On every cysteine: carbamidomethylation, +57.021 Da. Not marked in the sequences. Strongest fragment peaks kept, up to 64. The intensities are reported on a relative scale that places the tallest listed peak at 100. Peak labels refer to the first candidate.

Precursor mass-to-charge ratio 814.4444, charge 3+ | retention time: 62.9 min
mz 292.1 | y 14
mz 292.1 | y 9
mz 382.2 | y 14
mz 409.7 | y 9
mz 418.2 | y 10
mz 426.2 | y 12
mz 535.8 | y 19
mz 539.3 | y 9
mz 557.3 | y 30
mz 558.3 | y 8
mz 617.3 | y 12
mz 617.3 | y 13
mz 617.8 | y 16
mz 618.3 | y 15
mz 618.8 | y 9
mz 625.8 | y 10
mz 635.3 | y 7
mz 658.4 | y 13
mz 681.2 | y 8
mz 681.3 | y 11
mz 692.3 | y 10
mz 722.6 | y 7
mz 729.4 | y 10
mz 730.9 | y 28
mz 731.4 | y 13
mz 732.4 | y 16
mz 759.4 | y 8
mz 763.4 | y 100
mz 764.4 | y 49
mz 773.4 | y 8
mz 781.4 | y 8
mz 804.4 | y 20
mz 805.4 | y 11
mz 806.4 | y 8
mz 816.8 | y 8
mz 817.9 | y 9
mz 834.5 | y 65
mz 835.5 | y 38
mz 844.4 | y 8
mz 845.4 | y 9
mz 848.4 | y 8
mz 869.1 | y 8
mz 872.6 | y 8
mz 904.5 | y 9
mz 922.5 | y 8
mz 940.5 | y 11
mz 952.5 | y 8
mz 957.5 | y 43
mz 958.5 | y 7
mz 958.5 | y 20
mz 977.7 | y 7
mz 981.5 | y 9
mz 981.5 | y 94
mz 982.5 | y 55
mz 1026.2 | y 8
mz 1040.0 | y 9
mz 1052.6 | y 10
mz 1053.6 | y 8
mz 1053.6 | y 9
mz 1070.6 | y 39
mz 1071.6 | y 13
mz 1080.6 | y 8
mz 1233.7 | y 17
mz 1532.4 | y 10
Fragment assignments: 763.4 y7, 382.2 y7 2+, 834.5 y8 +A, 981.5 y9 +F, 1080.6 y10 +V, 557.3 b5, 658.4 b6 +T, 729.4 b7 +A, 844.4 b8 +D, 957.5 b9 +L, 1070.6 b10 +L, 535.8 b10 2+, 1233.7 b11 +Y, 617.8 b11 2+, 681.3 b12 2+ +Q, 730.9 b13 2+ +V, 804.4 b14 2+ +F, 426.2 b4-H2O, 539.3 b5-H2O, 940.5 b9-NH3, 1052.6 b10-H2O, 558.3 b5 isotope, 764.4 y7 isotope, 835.5 y8 isotope, 958.5 b9 isotope, 982.5 y9 isotope, 1071.6 b10 isotope
Candidate: TTLQITADLLYQVFAPYGVVTK (99%)
Modified residues: none | Calculated mass: 2440.3254 Da | Precursor error: -5.7 ppm | Explained intensity: 67% | Order taken from the database: T1-I5, P16-K22

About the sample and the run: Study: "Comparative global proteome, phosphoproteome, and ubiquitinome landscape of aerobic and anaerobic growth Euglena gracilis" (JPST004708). Sample origin: Euglena gracilis. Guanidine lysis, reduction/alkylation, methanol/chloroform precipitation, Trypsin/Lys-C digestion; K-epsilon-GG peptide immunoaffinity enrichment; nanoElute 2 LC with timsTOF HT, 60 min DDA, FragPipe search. Sample conditions: strain: NIES-48; material: cells; treatment: aerobic; medium: nitrogen-free modified Cramer-Myers medium pH 3.5; extract: K-epsilon-GG ubiquitin remnant peptide enrichment; method: timsTOF HT, 60 min gradient, DDA. Proteins were digested with trypsin. Fragment masses are of low resolution, good to about 0.5 m/z.